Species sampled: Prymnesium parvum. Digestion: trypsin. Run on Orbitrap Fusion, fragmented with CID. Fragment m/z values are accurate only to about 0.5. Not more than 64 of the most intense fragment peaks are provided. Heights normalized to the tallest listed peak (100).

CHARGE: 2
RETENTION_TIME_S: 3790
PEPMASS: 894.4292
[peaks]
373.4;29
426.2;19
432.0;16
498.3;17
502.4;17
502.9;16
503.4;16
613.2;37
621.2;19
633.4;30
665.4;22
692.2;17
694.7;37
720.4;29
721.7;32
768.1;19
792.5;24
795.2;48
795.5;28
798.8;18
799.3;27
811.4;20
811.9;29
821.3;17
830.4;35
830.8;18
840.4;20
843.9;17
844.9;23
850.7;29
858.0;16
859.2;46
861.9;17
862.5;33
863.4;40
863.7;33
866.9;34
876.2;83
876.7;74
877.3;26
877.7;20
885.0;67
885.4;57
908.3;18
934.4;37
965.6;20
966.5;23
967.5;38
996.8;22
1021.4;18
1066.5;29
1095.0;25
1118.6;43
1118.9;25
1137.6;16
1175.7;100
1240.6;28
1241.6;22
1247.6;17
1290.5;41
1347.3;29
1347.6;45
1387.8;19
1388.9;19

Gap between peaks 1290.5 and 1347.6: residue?
Subtraction gives 57.1, which matches the residue mass of glycine (G) (57.0).

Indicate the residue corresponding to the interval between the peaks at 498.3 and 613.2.
A gap of 114.9 fits aspartate (D), residue mass 115.0.

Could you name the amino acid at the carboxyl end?
Residue: arginine (R).

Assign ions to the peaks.
1175.7 -> y(11) | 885.0 -> parent-H2O 2+ | 1347.6 -> y(13) | 1118.6 -> y(10) | 1290.5 -> y(12) | 863.4 -> y(7) | 934.4 -> y(8) | 613.2 -> b(6) | 795.5 -> y(15) 2+ | 792.5 -> y(6) | 844.9 -> y(16) 2+ | 1021.4 -> y(9) | 498.3 -> b(5)

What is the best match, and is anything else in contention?
1. VVLEGDGPSAAC[+57.0215]EQISR (very strong, 99%)

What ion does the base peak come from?
The peak at m/z 1175.7 is y(11): the last 11 residues (GPSAACEQISR), charge 1+.

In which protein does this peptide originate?
Mitochondrial fission process protein 1 (AB1Y20_020238, A0AB34JSX4), residues 110 to 126.

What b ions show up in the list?
b5 and b6.

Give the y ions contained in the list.
y6, y7, y8, y9, y10, y11, y12, y13, y15 and y16.